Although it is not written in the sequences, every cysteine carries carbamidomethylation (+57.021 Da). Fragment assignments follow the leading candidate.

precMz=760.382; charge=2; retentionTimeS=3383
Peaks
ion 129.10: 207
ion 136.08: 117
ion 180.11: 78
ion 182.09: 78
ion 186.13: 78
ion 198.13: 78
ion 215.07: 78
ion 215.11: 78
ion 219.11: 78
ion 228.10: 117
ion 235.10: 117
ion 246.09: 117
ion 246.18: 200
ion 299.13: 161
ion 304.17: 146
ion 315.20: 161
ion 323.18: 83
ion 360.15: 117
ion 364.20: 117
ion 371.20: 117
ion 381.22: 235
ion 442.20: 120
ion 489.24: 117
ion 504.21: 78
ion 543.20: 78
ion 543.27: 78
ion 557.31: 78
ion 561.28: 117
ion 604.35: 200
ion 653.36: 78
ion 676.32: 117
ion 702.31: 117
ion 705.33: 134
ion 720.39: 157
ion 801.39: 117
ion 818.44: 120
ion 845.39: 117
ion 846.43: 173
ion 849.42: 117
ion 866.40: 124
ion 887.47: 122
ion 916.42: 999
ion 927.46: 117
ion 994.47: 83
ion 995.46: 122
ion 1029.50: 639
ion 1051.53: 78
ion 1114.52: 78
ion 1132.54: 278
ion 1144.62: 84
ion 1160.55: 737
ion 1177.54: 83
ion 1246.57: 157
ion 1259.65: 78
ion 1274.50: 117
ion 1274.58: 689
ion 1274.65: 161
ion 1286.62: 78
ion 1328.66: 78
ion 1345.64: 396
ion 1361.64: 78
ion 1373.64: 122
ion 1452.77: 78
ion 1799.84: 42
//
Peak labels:
246.18 y2
604.35 y5
801.39 b6
916.42 b7
1029.50 b8
1160.55 b9
1274.58 b10
1373.64 b11
129.10 y1-H2O
364.20 b3-NH3
1132.54 a9
Best candidate: [Gln->pyro-Glu]-QIREYQDLMNVK - high
Modifications: cyclisation to pyroglutamate on the N-terminus
Formula: C66H106N18O21S
Calculated monoisotopic mass: 1518.7501 Da
Matched intensity: 42%
Backbone bonds with an ion: 6 of 11
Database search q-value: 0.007
Precursor neutral mass: 1518.749 Da

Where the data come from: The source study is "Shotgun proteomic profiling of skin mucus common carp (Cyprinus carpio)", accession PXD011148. The biological material was derived from Cyprinus carpio. The study examines how common carp skin mucus proteins change after exposure to the ciliate parasite Ichthyophthirius multifiliis. Fish were exposed by cohabitation with naturally infected gourami, and their skin mucus was sampled at 1 and 9 days post-exposure, alongside non-exposed controls (3 fish per group). enzyme=trypsin. Run on TripleTOF 5600.